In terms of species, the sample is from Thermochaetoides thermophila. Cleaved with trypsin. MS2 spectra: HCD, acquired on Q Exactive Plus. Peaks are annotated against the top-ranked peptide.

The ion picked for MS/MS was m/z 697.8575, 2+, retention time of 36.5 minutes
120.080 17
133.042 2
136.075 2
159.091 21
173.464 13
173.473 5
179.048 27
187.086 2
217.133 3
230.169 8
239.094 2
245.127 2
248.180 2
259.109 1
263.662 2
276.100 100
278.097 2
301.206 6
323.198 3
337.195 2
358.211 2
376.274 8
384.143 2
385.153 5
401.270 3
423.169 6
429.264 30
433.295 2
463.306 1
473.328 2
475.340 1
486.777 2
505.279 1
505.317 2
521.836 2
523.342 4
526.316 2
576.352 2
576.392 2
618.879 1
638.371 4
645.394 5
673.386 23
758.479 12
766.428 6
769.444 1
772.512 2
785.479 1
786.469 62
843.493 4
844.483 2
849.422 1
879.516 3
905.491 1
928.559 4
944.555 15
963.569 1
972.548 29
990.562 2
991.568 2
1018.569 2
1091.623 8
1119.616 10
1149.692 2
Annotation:
179.048,y1
276.100,y2
423.169,y3
301.206,b1
429.264,b2
526.316,b3
673.386,b4
786.469,b5
972.548,b6
1119.616,b7
769.444,b5-17
401.270,a2
645.394,a4
758.479,a5
944.555,a6
1091.623,a7
217.133,internal-PF-28
245.127,internal-PF
358.211,internal-PFL
120.080,immonium F
133.042,immonium C(cam)
159.091,immonium W
230.169,tag ion
Putative peptide: (tmt)-AQPFLWFPC(cam) [secure]
Modified residues: a TMT 6/10/11-plex tag on the N-terminus and carbamidomethylation on C9
Chemical formula: C66[13C]4H96N13[15N]O14S
Error: -3.7 ppm
Intensity explained: 78%
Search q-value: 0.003
Protein match: Uncharacterized protein (CTHT_0070270, G0SHJ8)
Neutral mass: 1393.700 Da
Specificity: one end was not made by the enzyme